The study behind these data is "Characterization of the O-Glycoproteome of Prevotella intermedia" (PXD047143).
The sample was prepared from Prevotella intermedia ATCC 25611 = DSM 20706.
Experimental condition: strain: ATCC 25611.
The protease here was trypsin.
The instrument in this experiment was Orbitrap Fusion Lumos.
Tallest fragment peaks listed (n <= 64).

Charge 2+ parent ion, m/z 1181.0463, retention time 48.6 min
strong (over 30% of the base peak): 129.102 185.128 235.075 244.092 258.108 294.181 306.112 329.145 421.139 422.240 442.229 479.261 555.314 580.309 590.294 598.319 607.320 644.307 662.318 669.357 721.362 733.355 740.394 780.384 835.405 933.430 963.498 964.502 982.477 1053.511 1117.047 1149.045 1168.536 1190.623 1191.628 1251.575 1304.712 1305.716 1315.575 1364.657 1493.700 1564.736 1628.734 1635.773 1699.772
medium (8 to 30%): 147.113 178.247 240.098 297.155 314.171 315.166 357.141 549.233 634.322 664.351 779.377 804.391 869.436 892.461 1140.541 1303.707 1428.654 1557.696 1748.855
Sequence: SM[Oxidation]ADKLAAEIM[Oxidation]DAFNNQGGAFK - secure
Molecular formula: C100H157N27O35S2 | Theoretical neutral mass: 2360.0777 Da | Precursor error: +0.2 ppm | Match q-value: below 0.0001 | Neutral mass: 2360.078 Da | Stretches of unproven order: S1-M2, G19-A20
Ion assignments:
147.113: y1
294.181: y2
422.240: y4
479.261: y5
607.320: y6
721.362: y7
835.405: y8
982.477: y9
1053.511: y10
1168.536: y11
1315.575: y12
1428.654: y13
1557.696: y14
1628.734: y15
1699.772: y16
235.075: b2
306.112: b3
421.139: b4
549.233: b5
662.318: b6
733.355: b7
804.391: b8
933.430: b9
129.102: y1-H2O
590.294: y6-NH3
1251.575: y12-CH4SO
1364.657: y13-CH4SO
1493.700: y14-CH4SO
1564.736: y15-CH4SO
1635.773: y16-CH4SO
1748.855: y17-CH4SO
357.141: b4-CH4SO
598.319: b6-CH4SO
644.307: b6-H2O
669.357: b7-CH4SO
740.394: b8-CH4SO
869.436: b9-CH4SO
634.322: a6
1149.045: precursor-CH4SO++
314.171: internal AEI
315.166: internal ADK